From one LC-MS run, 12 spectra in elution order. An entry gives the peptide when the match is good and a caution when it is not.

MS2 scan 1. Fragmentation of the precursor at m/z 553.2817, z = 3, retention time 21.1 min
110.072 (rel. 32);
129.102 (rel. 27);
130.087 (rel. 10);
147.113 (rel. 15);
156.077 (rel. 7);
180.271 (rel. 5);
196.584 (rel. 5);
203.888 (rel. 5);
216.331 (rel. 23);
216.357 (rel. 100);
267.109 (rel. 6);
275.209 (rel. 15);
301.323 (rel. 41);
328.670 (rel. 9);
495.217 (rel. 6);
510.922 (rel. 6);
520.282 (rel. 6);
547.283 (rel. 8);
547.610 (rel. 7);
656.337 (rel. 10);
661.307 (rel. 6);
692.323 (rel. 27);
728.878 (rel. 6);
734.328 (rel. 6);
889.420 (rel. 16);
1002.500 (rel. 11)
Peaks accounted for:
m/z 147.113: y1 +K
m/z 275.209: y2 +K
m/z 656.337: y5 +HED
m/z 328.670: y5²⁺
m/z 728.878: y12²⁺
m/z 661.307: b6
m/z 889.420: b8 +VE
m/z 1002.500: b9 +L
m/z 692.323: b12²⁺ +HED
m/z 129.102: y1-H2O
m/z 130.087: y1-NH3
m/z 547.283: p-H2O³⁺
m/z 547.610: p-NH3³⁺
m/z 267.109: internal HE
m/z 495.217: internal LHED
m/z 110.072: Imm-H
Candidates, best first:
- NSMRATVELHEDKK - fairly high
Theoretical neutral mass: 1656.8254 Da; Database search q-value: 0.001; Neutral mass: 1656.823 Da

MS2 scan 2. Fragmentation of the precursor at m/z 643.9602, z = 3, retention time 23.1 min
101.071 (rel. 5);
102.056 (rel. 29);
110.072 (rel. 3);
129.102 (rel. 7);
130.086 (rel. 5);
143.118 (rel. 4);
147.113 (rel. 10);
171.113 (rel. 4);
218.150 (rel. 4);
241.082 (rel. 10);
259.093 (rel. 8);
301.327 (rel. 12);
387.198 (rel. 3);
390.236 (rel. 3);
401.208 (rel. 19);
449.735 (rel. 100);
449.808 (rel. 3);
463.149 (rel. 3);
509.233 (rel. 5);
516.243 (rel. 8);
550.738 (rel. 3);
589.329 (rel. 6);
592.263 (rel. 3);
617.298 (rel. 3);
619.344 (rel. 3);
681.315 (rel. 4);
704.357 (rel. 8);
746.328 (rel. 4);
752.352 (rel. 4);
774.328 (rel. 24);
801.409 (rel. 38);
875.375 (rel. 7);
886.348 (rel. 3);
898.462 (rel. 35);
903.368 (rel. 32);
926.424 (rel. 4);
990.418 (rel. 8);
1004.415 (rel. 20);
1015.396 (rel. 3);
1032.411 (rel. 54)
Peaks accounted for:
m/z 147.113: y1 +K
m/z 218.150: y2 +A
m/z 390.236: y4 +TA
m/z 589.329: y6 +AQ
m/z 704.357: y7 +D
m/z 801.409: y8 +P
m/z 401.208: y8²⁺
m/z 898.462: y9 +P
m/z 449.735: y9²⁺
m/z 387.198: b3 +RTE
m/z 516.243: b4 +E
m/z 774.328: b6 +EE
m/z 903.368: b7 +E
m/z 1032.411: b8 +E
m/z 129.102: y1-H2O
m/z 130.086: y1-NH3
m/z 886.348: b7-NH3
m/z 746.328: a6
m/z 875.375: a7
m/z 1004.415: a8
m/z 241.082: internal EE-H2O
m/z 259.093: internal EE
m/z 509.233: internal PPDAQ
m/z 101.071: Imm-Q
m/z 102.056: Imm-E
Candidates, best first:
- RTEEEEEEPPDAQTAAK - high
Theoretical neutral mass: 1928.8599 Da; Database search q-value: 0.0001; Neutral mass: 1928.859 Da

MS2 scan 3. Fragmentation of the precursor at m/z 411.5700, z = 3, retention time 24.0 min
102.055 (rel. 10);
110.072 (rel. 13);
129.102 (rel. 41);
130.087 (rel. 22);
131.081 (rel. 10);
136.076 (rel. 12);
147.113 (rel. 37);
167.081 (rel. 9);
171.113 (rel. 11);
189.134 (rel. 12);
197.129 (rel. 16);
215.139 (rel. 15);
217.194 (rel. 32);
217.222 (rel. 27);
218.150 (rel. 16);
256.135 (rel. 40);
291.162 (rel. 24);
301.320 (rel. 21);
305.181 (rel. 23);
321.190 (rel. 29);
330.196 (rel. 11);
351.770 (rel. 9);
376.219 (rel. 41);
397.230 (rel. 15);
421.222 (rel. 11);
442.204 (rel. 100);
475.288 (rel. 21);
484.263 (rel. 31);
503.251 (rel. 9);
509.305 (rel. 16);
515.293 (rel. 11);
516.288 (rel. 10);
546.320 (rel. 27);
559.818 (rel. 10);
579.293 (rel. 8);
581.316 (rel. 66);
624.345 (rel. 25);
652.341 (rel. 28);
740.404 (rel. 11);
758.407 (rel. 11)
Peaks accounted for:
m/z 147.113: y1 +K
m/z 218.150: y2 +A
m/z 305.181: y3 +S
m/z 376.219: y4 +A
m/z 475.288: y5 +V
m/z 546.320: y6 +A
m/z 509.305: y10²⁺
m/z 758.407: b8
m/z 129.102: y1-H2O
m/z 130.087: y1-NH3
m/z 740.404: b8-H2O
Candidates, best first:
- GGTTRTLAVASAK - high
Theoretical neutral mass: 1231.6884 Da; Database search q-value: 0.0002; Neutral mass: 1231.688 Da

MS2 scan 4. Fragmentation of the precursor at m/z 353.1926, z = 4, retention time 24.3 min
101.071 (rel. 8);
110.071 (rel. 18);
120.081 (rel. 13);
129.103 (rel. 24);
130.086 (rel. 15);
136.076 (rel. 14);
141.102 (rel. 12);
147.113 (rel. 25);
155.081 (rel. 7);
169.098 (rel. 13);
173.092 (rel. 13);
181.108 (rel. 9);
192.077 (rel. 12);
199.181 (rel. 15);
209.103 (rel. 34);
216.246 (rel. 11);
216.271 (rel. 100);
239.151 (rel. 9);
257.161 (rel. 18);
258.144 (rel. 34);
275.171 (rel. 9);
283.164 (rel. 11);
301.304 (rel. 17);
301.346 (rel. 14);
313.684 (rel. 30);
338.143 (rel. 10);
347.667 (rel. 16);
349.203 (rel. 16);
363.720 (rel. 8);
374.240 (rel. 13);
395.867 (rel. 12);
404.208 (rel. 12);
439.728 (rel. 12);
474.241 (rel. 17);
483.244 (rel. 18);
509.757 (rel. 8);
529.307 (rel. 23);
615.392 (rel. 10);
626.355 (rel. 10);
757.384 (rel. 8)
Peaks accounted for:
m/z 147.113: y1 +K
m/z 275.171: y2 +Q
m/z 374.240: y3 +V
m/z 209.103: b2 +AH
m/z 338.143: b3 +E
m/z 347.667: b6²⁺ +AER
m/z 404.208: b7²⁺ +I
m/z 439.728: b8²⁺ +A
m/z 483.244: b9²⁺ +S
m/z 129.103: y1-H2O
m/z 130.086: y1-NH3
m/z 257.161: y2-H2O
m/z 258.144: y2-NH3
m/z 474.241: b9-H2O²⁺
m/z 509.757: b10-H2O²⁺
m/z 181.108: a2
m/z 101.071: Imm-Q
m/z 110.071: Imm-H
Candidates, best first:
- AHEAERIASAVQK - high
Theoretical neutral mass: 1408.7423 Da; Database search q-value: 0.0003; Neutral mass: 1408.741 Da

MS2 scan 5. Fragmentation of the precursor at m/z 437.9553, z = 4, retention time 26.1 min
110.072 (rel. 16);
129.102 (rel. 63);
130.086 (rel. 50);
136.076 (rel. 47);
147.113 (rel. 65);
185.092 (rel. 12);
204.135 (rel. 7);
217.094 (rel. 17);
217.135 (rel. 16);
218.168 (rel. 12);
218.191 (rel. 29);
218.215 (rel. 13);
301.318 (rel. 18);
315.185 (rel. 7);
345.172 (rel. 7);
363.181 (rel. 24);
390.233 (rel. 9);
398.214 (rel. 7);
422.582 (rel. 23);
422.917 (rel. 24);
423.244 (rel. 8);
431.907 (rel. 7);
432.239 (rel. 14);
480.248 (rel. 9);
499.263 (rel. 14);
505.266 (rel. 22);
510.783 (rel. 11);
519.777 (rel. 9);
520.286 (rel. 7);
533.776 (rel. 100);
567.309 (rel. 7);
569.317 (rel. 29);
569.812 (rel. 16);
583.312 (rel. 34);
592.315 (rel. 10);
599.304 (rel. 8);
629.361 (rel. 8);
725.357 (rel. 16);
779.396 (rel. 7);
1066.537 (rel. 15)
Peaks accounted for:
m/z 147.113: y1 +K
m/z 204.135: y2 +G
m/z 398.214: y4 +GH
m/z 499.263: y5 +T
m/z 725.357: y7 +PE
m/z 363.181: y7²⁺
m/z 129.102: y1-H2O
m/z 130.086: y1-NH3
m/z 185.092: a2
m/z 110.072: Imm-H
m/z 136.076: Imm-Y
Candidates, best first:
- DPGFRNSSYPETGHGK - fairly high
Theoretical neutral mass: 1747.7914 Da; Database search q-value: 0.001; Neutral mass: 1747.792 Da

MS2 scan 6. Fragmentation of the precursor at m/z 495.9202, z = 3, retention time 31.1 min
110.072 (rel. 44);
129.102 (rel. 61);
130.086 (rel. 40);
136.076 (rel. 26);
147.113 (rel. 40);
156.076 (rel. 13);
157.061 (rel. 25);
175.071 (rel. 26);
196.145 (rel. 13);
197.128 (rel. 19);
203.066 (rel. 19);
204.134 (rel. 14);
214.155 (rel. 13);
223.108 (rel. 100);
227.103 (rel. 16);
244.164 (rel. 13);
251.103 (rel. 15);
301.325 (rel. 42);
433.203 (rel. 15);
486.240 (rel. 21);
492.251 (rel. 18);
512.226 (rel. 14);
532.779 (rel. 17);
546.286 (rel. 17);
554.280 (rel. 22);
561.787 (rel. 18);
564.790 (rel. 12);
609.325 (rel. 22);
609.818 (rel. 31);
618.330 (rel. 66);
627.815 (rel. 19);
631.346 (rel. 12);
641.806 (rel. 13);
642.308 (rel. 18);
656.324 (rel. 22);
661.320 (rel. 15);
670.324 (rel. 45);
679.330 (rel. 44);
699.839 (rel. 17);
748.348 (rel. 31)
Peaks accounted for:
m/z 147.113: y1 +K
m/z 204.134: y2 +G
m/z 561.787: y10²⁺
m/z 618.330: y11²⁺ +L
m/z 251.103: b2 +SY
m/z 532.779: b9²⁺
m/z 670.324: b12²⁺ +SMG
m/z 129.102: y1-H2O
m/z 130.086: y1-NH3
m/z 609.325: y11-H2O²⁺
m/z 609.818: y11-NH3²⁺
m/z 661.320: b12-H2O²⁺
m/z 223.108: a2
m/z 175.071: internal DS-CO
m/z 203.066: internal DS
m/z 136.076: Imm-Y
Candidates, best first:
- SYLSRVSRDSMGK - fairly high
Theoretical neutral mass: 1484.7406 Da; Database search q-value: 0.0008; Neutral mass: 1484.739 Da

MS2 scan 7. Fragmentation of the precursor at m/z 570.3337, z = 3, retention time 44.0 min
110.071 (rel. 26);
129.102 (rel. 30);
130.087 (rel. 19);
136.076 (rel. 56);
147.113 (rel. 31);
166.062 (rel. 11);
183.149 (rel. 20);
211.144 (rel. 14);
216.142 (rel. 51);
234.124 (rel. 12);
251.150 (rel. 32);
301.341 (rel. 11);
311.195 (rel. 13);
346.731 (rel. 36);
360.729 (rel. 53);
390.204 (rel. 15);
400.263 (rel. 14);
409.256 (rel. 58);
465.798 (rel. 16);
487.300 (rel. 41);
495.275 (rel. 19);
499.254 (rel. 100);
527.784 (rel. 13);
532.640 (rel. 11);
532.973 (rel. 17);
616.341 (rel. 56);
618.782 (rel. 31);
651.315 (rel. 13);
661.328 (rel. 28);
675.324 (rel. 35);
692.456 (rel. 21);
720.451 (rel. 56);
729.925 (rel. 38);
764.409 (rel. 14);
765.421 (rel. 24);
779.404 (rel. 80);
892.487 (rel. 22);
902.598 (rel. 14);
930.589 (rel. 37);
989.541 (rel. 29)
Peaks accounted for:
m/z 147.113: y1 +K
m/z 400.263: y3 +PR
m/z 487.300: y4 +S
m/z 616.341: y5 +E
m/z 779.404: y6 +Y
m/z 390.204: y6²⁺
m/z 892.487: y7 +L
m/z 989.541: y8 +P
m/z 495.275: y8²⁺
m/z 729.925: y12²⁺
m/z 532.640: y13³⁺ +H
m/z 251.150: b2 +LH
m/z 311.195: b5²⁺ +IRT
m/z 720.451: b6 +V
m/z 360.729: b6²⁺
m/z 409.256: b7²⁺ +P
m/z 930.589: b8 +L
m/z 465.798: b8²⁺
m/z 129.102: y1-H2O
m/z 130.087: y1-NH3
m/z 692.456: a6
m/z 902.598: a8
m/z 183.149: internal PL-CO
m/z 211.144: internal PL
m/z 110.071: Imm-H
m/z 136.076: Imm-Y
m/z 532.973: y13³⁺ isotope
Candidates, best first:
- LHIRTVPLYESPRK - high
Theoretical neutral mass: 1707.9784 Da; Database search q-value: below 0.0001; Neutral mass: 1707.979 Da

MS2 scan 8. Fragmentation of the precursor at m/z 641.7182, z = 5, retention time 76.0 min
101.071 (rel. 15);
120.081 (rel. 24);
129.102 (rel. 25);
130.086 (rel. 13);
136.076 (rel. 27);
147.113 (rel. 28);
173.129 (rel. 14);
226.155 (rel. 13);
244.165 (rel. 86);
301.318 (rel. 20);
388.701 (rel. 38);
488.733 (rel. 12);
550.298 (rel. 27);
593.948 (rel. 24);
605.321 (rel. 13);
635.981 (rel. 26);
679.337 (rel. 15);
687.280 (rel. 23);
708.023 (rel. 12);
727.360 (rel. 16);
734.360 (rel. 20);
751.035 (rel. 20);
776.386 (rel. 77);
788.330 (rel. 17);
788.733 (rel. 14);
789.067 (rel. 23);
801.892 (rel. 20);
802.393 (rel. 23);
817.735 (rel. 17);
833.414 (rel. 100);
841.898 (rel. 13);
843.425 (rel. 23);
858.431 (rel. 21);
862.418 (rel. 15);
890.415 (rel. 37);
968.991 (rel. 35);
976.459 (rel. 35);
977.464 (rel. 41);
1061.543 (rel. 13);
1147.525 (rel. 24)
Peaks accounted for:
m/z 147.113: y1 +K
m/z 244.165: y2 +P
m/z 801.892: b15²⁺
m/z 858.431: b16²⁺ +L
m/z 129.102: y1-H2O
m/z 130.086: y1-NH3
m/z 226.155: y2-H2O
m/z 101.071: Imm-Q
m/z 120.081: Imm-F
m/z 802.393: b15²⁺ isotope
Candidates, best first:
- DGGPHGFTQQPLRPNLVETSCPNIRMDPK - low
Neutral mass: 3203.555 Da
Probably mixed in: YRWVEQNLGPEFVER, 3+, precursor 641.32. Ions: y4 550.298, b4 605.321, y5 679.337, b5 734.360, y7 833.414, b6 862.418, b7 976.459

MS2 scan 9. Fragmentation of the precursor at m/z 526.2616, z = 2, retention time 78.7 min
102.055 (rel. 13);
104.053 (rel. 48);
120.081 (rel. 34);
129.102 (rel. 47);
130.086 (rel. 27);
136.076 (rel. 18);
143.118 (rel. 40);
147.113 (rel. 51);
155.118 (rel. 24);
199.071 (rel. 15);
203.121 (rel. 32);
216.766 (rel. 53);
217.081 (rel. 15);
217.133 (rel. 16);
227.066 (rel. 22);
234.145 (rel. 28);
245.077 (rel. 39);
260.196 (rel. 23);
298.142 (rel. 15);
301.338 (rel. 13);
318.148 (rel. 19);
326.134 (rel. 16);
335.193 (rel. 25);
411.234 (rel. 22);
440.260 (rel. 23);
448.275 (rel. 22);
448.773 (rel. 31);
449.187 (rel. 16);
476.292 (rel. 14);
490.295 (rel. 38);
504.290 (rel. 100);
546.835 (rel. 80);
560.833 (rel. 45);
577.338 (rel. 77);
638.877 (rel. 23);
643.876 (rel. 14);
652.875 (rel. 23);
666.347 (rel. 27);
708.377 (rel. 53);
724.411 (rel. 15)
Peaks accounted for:
m/z 147.113: y1 +K
m/z 260.196: y2 +I
m/z 476.292: y4 +CL
m/z 577.338: y5 +T
m/z 708.377: y6 +M
m/z 245.077: b2 +ED
m/z 129.102: y1-H2O
m/z 130.086: y1-NH3
m/z 227.066: b2-H2O
m/z 326.134: b3-H2O
m/z 102.055: a1
m/z 217.081: a2
m/z 318.148: internal TCL
m/z 449.187: internal MTCL
m/z 104.053: Imm-M
Candidates, best first:
- EDVMTCLIK - high
Theoretical neutral mass: 1050.5090 Da; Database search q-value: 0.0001; Neutral mass: 1050.509 Da

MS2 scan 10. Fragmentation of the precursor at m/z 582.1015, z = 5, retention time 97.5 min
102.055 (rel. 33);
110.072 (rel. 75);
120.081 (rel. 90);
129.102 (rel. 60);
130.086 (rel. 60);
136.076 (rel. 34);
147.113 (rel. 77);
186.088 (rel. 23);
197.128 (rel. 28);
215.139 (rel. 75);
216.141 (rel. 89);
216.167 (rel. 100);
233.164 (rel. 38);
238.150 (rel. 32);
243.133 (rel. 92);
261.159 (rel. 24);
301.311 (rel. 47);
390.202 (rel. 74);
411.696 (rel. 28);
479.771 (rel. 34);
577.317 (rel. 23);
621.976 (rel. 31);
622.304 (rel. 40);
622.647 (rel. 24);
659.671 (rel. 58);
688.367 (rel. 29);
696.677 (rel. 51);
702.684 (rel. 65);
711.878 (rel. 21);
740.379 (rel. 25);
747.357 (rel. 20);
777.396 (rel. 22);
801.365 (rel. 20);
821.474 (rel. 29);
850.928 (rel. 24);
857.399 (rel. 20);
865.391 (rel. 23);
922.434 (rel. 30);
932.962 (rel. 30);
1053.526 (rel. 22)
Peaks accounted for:
m/z 147.113: y1 +K
m/z 821.474: y7
m/z 479.771: y8²⁺ +H
m/z 711.878: y12²⁺
m/z 850.928: y14²⁺ +YD
m/z 621.976: y15³⁺ +Y
m/z 659.671: y16³⁺ +L
m/z 1053.526: y17²⁺ +E
m/z 702.684: y17³⁺
m/z 740.379: y18³⁺ +I
m/z 243.133: b2 +IE
m/z 390.202: b3 +F
m/z 688.367: b6 +IGQ
m/z 129.102: y1-H2O
m/z 130.086: y1-NH3
m/z 215.139: a2
m/z 186.088: internal GQ
m/z 233.164: internal FI-CO
m/z 261.159: internal FI
m/z 102.055: Imm-E
m/z 110.072: Imm-H
m/z 120.081: Imm-F
m/z 136.076: Imm-Y
m/z 622.304: y15³⁺ isotope
Candidates, best first:
- IEFIGQIELYYDRGNHHEFVSLVK - fairly high
Theoretical neutral mass: 2905.4763 Da; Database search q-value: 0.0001; Neutral mass: 2905.471 Da

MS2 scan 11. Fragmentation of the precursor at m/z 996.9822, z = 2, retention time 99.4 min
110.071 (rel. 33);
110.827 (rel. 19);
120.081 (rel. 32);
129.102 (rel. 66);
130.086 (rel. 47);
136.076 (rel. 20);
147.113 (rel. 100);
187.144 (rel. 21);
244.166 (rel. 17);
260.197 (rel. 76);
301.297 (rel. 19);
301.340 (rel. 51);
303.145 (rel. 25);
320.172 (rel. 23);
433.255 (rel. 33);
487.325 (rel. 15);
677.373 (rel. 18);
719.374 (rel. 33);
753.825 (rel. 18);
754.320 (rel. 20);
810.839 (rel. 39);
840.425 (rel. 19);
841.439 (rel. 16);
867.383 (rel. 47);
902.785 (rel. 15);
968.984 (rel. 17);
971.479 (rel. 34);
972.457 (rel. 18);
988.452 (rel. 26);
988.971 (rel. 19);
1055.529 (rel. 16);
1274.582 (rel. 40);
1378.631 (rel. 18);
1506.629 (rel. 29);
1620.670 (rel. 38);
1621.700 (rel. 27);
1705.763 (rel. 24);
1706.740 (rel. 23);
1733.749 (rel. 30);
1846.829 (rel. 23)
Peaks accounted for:
m/z 147.113: y1 +K
m/z 260.197: y2 +L
m/z 487.325: y4 +NL
m/z 719.374: y6 +CE
m/z 320.172: b2 +YR
m/z 433.255: b3 +I
m/z 677.373: b5 +PF
m/z 840.425: b6 +Y
m/z 971.479: b7 +M
m/z 1274.582: b10 +STD
m/z 1506.629: b12 +CE
m/z 753.825: b12²⁺
m/z 1620.670: b13 +N
m/z 810.839: b13²⁺
m/z 1733.749: b14 +L
m/z 867.383: b14²⁺
m/z 1846.829: b15 +L
m/z 129.102: y1-H2O
m/z 130.086: y1-NH3
m/z 303.145: b2-NH3
m/z 1705.763: a14
m/z 988.452: p-NH3²⁺
m/z 120.081: Imm-F
m/z 136.076: Imm-Y
m/z 754.320: b12²⁺ isotope
Candidates, best first:
- YRIPFYMSTDCENLLK - high
Theoretical neutral mass: 1991.9485 Da; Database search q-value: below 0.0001; Neutral mass: 1991.950 Da

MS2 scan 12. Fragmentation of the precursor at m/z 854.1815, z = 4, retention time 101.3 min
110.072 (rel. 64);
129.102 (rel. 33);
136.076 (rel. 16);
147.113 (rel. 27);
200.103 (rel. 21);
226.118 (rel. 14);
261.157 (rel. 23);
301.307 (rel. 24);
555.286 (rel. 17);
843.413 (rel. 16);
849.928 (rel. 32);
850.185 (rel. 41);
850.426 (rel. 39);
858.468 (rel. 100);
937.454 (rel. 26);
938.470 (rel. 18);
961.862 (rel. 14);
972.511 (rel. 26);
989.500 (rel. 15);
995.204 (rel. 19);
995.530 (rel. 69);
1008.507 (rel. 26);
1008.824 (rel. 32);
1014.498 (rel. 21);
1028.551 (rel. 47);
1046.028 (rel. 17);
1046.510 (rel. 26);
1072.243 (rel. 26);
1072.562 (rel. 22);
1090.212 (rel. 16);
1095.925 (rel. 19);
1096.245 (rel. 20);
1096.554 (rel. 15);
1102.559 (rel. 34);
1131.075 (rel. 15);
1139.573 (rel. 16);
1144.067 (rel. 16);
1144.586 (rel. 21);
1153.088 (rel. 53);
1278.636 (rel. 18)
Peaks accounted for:
m/z 147.113: y1 +K
m/z 261.157: y2 +N
m/z 858.468: y8
m/z 972.511: y9 +N
m/z 555.286: y10²⁺ +H
m/z 937.454: b8
m/z 1046.028: b17²⁺
m/z 1102.559: b18²⁺ +I
m/z 1153.088: b19²⁺ +T
m/z 1278.636: b21²⁺ +HN
m/z 129.102: y1-H2O
m/z 1144.067: b19-H2O²⁺
m/z 1144.586: b19-NH3²⁺
m/z 849.928: p-NH3⁴⁺
m/z 110.072: Imm-H
m/z 136.076: Imm-Y
m/z 850.185: p-NH3⁴⁺ isotope
Candidates, best first:
- [Acetyl]-MNRPAPVEISYENMRFLITHNPTNATLNK - fairly high
Theoretical neutral mass: 3412.7020 Da; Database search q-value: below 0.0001; Neutral mass: 3412.697 Da

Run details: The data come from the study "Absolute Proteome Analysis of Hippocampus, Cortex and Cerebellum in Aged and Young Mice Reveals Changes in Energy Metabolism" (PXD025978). The sample derives from Mus musculus. Label-free total protein approach proteomics comparing young (1 month) and aged (22 month) mouse brains. Hippocampus, frontal cortex and cerebellum from five animals per age group were analysed to assess age-related changes in energy metabolism and neurotransmission proteins. Recorded for this sample: strain: C57BL/10J; extract: SDS lysate, MED FASP LysC and trypsin digest. Proteins were cut into peptides with trypsin. Fragmentation was carried out by HCD, with Q Exactive HF as the instrument.